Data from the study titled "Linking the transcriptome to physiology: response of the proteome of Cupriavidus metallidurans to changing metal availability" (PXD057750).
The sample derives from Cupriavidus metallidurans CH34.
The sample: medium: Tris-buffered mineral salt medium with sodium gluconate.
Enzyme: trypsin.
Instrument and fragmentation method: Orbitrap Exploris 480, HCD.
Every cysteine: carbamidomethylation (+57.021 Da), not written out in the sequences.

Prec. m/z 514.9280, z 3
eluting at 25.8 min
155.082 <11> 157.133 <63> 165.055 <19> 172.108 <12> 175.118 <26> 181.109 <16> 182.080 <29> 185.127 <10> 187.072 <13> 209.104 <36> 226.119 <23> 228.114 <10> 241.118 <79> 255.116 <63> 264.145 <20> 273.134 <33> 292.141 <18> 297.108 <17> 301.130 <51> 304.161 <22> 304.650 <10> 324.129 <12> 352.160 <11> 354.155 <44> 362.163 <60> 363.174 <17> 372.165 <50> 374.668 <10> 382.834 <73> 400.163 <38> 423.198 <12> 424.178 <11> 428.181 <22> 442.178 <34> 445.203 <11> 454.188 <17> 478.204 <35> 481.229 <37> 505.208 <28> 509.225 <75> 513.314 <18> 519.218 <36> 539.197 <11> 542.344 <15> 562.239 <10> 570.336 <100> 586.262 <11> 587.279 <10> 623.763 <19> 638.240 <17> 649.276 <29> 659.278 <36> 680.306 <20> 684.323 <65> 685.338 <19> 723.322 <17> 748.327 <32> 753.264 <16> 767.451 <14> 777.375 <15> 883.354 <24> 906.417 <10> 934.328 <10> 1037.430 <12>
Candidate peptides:
1. RVTVGGPQPAEM(ox)ER [90%]
PTMs: oxidation on M12; Elemental formula: C63H107N21O22S; Mass error: +0.1 ppm; Explained intensity: 13%; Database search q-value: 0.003; Taxon: Cupriavidus metallidurans; Neutral mass: 1541.762 Da
Ion assignments: 175.118 y1, 304.161 y2, 374.668 y6^2, 513.314 b5, 542.344 a6, 570.336 b6, 587.279 y5-CH4SO, 748.327 y6